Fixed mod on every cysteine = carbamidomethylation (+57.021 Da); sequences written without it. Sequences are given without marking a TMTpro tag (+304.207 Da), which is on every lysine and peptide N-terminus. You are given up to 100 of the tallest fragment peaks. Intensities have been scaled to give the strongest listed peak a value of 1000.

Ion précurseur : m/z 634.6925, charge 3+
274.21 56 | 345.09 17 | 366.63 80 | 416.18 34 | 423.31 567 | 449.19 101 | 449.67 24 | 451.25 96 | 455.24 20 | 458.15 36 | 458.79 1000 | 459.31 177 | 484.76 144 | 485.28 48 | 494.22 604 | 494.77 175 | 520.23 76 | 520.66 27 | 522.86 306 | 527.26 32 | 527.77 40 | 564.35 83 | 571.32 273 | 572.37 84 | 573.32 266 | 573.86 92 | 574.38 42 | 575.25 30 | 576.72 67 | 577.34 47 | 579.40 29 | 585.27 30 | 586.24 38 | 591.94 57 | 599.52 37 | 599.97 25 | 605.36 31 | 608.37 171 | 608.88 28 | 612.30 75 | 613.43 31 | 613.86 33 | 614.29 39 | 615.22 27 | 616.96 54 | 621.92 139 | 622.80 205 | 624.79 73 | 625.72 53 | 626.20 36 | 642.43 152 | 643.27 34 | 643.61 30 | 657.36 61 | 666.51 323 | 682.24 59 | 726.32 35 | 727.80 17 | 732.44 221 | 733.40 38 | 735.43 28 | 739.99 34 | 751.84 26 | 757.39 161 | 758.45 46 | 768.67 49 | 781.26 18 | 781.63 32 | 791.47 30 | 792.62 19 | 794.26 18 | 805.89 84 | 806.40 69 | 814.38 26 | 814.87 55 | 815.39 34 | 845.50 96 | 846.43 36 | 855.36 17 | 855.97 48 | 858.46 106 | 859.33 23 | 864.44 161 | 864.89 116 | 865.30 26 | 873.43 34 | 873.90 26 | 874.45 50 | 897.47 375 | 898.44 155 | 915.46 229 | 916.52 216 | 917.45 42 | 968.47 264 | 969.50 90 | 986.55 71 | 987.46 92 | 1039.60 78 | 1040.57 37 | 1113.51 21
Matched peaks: {"y2 +VR": 274.21, "y5 +PTV": 571.32, "y6 +A": 642.43, "y7 +D": 757.39, "y8 +T": 858.46, "y9 +G": 915.46, "y10 +A": 986.55, "y15^2": 735.43, "b5": 732.44, "b6 +L": 845.50, "b6^2": 423.31, "b8 +AA": 987.46, "b8^2": 494.77, "b9^2 +G": 522.86, "b10^2 +T": 573.32, "b12^2 +DA": 666.51, "b16^2": 864.44, "y9-H2O^2": 449.19, "y10-H2O": 968.47, "y10-H2O^2": 484.76, "b10-H2O^2": 564.35, "b15-H2O^2": 805.89, "y5 13C": 572.37, "b5 13C": 733.40, "y7 13C": 758.45, "b6 13C": 846.43, "y8 13C": 859.33, "y10-H2O 13C": 969.50}
Peptide call: AGLDALAAGTDAPTVVR (99%)
Modified residues: only the fixed ones
Theoretical neutral mass: 1901.0543 Da
Intensity explained: 43%
Bond coverage: 11 of 16
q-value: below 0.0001
Protein: Malonyl CoA-acyl carrier protein transacylase (KY5_7334, A0A291QLB3)
Taxon: Streptomyces formicae
Observed mass: 1901.056 Da
Order not fixed by the main ion series: A1-G2, L3-A5, P13-V15

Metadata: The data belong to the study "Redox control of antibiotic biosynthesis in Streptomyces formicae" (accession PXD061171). Material from Streptomyces formicae was analysed. Conditions of this sample: material: whole-cell biomass; medium: SFM agar; time: 5 days growth. Proteolysis was carried out with trypsin. The instrument in this experiment was Orbitrap Eclipse; ions were fragmented by CID. Fragment tolerance: 0.5 m/z.